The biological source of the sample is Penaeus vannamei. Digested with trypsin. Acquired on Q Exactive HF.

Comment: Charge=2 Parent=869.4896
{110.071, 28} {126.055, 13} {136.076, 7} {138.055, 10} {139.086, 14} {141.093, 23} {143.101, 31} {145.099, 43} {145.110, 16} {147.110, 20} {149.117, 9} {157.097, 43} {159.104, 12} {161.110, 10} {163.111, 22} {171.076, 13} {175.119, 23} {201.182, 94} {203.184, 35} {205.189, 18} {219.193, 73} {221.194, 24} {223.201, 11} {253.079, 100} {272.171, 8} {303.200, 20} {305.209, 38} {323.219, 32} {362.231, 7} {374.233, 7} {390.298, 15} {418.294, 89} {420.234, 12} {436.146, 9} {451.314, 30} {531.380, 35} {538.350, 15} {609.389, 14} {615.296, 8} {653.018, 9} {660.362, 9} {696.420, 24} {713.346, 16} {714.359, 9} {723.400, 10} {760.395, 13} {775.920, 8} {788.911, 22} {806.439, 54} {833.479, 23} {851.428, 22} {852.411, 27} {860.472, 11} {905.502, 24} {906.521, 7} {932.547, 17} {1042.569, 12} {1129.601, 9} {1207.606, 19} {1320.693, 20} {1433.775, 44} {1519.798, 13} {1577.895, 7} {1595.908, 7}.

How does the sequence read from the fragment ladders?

With m/z 869.4896 and charge 2+, the precursor has a neutral mass of 1736.965 Da.

y ions: C-terminus first, starting mass water plus a proton (19.018):
y1 451.314: +432.296 = K(+304.21)
y2 538.350: +87.036 = S
y3 609.389: +71.039 = A
y4 696.420: +87.031 = S
y5 833.479: +137.059 = H
y6 932.547: +99.068 = V
y8 1207.606: +275.059 = a gap that fits C(+57.02) + D (order open)
y9 1320.693: +113.087 = L/I
Mass difference, last y ion to MH+: 417.28 = L/I with the terminal +304.21

b series (read from the N-terminus; start 1.007, a proton):
b1 418.294: +417.287 = L/I with the terminal +304.21
b2 531.380: +113.086 = L/I
b4 806.439: +275.059 = a gap that fits C(+57.02) + D (order open)
b5 905.502: +99.063 = V
b6 1042.569: +137.067 = H
b7 1129.601: +87.032 = S
Subtract the last b ion from the whole peptide (MH+, less water): 590.36 = an unresolved gap

What the steps support is [iTRAQ8plex]-LL[275.059]VHSASK[iTRAQ8plex]; they leave the rest open. Each L may be isoleucine.

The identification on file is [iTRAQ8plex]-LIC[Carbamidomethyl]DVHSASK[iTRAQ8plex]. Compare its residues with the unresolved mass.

The gap of 275.059 is C[Carbamidomethyl]D, calculated 275.058.
Peptide mass: 1736.970 Da (calculated).

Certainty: 99%
Ion assignments: {"110.07": "imm. H", "390.30": "a1", "418.29": "b1", "451.31": "y1", "531.38": "b2", "538.35": "y2", "609.39": "y3", "696.42": "y4", "806.44": "b4", "833.48": "y5", "905.50": "b5", "932.55": "y6", "1042.57": "b6", "1129.60": "b7", "1207.61": "y8", "1320.69": "y9"}